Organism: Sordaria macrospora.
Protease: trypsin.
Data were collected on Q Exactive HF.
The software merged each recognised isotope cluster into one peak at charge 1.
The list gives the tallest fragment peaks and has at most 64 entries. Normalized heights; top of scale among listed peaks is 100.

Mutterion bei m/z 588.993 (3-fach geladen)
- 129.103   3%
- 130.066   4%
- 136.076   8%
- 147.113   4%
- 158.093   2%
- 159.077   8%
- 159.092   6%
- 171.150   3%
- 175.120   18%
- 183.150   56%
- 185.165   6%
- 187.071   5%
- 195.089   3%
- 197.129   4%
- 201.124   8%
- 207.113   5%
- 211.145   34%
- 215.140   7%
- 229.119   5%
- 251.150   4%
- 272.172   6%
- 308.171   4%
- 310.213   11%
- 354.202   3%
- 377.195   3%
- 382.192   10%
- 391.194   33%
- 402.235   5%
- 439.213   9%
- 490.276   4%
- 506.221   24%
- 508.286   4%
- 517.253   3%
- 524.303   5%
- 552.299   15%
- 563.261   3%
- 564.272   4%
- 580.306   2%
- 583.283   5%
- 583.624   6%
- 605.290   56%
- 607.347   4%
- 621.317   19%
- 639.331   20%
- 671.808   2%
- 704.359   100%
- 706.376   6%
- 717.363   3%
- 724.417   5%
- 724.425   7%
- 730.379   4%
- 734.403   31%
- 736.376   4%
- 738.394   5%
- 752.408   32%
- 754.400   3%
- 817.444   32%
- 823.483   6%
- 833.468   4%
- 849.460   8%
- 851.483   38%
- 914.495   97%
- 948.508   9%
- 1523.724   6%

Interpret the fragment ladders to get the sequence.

For precursor m/z 588.993 and charge 3+: neutral mass 1763.957 Da.

y series, read from the C-terminus, beginning at water plus a proton (19.018):
y1 175.120: +156.102 = R
y3 391.194: +216.074 = a gap that may be D + T, or E + S (this step gives no order)
y4 506.221: +115.027 = D
y5 605.290: +99.069 = V
y6 704.359: +99.069 = V
y7 817.444: +113.085 = L/I
y8 914.495: +97.051 = P
The whole peptide (MH+) lies 850.47 above the last y ion, matching a stretch that the mass alone does not identify

b ladder, read from the N-terminal end, beginning with a proton (1.007):
b? 382.192: +381.185 = a stretch that the mass alone does not identify
b? 439.213: +57.021 = G
b? 552.299: +113.086 = L/I
b? 639.331: +87.032 = S
b? 752.408: +113.077 = L/I
b? 851.483: +99.075 = V

So far the sequence reads <gap 381.185>GLSLVPLVVD<gap 216.074>R, with masses in place of the unread parts. L is written for L/I.

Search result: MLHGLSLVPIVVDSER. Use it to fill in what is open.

381.185: MLH, 381.183 by calculation
216.074: SE, 216.075 by calculation
Whole peptide: calculated 1763.960 Da, measured 1763.957.

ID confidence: 0.99
Fragment assignments: 704.359 (y6); 914.495 (y8); 183.150 (internal-PI-CO); 605.290 (y5); 851.483 (b8); 211.145 (internal-PI); 391.194 (y3); 817.444 (y7); 752.408 (b7); 734.403 (b7-H2O); 506.221 (y4); 639.331 (b6); 621.317 (b6-H2O); 175.120 (y1); 552.299 (b5); 310.213 (internal-LVP); 382.192 (b3); 439.213 (b4); 201.124 (internal-LS); 823.483 (a8); 524.303 (a5); 724.417 (a7); 607.347 (y11(2+)); 308.171 (internal-LHG); 251.150 (internal-LH); 197.129 (internal-VP); 833.468 (b8-H2O); 195.089 (internal-HG); 158.093 (y1-NH3)